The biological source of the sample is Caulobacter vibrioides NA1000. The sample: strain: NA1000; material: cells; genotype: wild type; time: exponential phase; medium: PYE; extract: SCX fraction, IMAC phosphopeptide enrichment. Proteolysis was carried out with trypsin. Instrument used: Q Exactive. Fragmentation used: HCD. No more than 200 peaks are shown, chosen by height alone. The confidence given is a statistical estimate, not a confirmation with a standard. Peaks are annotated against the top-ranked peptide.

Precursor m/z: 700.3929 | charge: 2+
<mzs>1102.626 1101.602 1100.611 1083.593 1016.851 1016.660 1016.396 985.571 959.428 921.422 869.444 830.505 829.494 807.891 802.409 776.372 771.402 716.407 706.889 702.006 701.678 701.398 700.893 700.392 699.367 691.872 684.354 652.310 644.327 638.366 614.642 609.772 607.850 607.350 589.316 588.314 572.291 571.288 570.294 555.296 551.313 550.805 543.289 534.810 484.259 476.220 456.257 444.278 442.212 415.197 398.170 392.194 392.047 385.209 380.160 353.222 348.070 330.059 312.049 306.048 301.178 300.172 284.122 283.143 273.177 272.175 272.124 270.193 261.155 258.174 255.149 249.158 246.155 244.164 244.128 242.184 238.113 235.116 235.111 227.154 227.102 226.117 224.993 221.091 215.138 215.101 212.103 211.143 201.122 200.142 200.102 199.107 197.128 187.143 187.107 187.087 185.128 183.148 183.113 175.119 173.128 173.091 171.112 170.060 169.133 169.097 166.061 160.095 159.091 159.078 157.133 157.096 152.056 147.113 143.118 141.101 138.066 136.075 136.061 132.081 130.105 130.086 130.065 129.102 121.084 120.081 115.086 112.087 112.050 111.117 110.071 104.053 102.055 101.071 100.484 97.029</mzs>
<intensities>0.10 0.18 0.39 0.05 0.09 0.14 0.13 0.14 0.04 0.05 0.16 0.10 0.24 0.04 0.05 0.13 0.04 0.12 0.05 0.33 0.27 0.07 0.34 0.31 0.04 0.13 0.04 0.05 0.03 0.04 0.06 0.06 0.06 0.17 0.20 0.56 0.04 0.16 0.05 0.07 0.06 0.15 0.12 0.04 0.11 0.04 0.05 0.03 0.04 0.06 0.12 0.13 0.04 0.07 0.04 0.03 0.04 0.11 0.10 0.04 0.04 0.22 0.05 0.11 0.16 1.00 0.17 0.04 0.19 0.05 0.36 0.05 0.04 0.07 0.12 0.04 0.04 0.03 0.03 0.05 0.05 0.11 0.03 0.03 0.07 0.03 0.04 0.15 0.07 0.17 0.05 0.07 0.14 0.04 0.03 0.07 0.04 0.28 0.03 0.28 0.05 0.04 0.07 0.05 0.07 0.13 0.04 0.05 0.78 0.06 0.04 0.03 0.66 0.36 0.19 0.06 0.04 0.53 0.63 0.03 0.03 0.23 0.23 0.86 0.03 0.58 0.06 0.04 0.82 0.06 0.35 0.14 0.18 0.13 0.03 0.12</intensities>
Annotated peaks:
104.05 → imm M
129.10 → y1-H2O
130.09 → y1-NH3
130.11 → y1-H2O isotope
147.11 → y1
159.09 → imm W
160.10 → imm W isotope
244.13 → y2-NH3
261.16 → y2
272.12 → int DGV
272.18 → a2
273.18 → a2 isotope
300.17 → b2
385.21 → int LDGV
392.19 → y3
415.20 → b3
442.21 → int PVMN
543.29 → a5
550.81 → y10^2+
571.29 → b5
572.29 → b5 isotope
588.31 → y5
589.32 → y5 isotope
607.35 → y11^2+
607.85 → y11^2+ isotope
691.87 → parent-NH3^2+
700.39 → parent^2+
700.89 → parent^2+ isotope
701.40 → parent^2+ 2nd isotope
716.41 → y6
829.49 → y7
830.51 → y7 isotope
985.57 → y9
1083.59 → y10-NH3
1100.61 → y10
Possible sequences: {"WLDGVLKPVMNK": "confident, 99%"}
Modifications: none | Calculated monoisotopic mass: 1398.7693 Da | Error: +1.4 ppm | Backbone bonds with an ion: 9 of 11 | Order not shown by the fragments: G4-V5, P8-V9